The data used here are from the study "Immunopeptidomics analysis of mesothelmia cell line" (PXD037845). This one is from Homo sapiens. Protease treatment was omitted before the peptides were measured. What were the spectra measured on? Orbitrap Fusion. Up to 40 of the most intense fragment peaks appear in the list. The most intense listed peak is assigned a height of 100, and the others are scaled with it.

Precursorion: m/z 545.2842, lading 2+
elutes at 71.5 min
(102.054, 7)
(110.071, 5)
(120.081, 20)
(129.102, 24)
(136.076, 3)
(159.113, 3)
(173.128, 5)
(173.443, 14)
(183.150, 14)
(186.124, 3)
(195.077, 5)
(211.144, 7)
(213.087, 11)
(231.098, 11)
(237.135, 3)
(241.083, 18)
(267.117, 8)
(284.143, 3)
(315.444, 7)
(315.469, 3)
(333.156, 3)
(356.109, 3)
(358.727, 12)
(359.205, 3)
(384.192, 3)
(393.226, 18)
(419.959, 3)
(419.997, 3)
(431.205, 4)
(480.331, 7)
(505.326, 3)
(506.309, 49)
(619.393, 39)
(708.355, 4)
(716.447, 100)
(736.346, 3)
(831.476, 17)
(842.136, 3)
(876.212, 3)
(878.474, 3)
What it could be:
1. EEDPILRAF [0.99]
Chemical formula: C49H76N12O16 | Error: +3.3 ppm | Bonds covered: 5 of 8 | Protein match: Short transient receptor potential channel 1 (TRPC1, P48995) | Taxon: Homo sapiens | Measured neutral mass: 1088.554 Da | Order not fixed by the main ion series: R7-F9
Fragment ions:
102.054	a1
120.081	immonium F
183.150	internal-PI-CO
211.144	internal-PI
213.087	internal-DP
231.098	a2
241.083	b2-H2O
356.109	b3-H2O
358.727	y6(2+)
393.226	y3
480.331	internal-PILR
506.309	y4
619.393	y5
716.447	y6
831.476	y7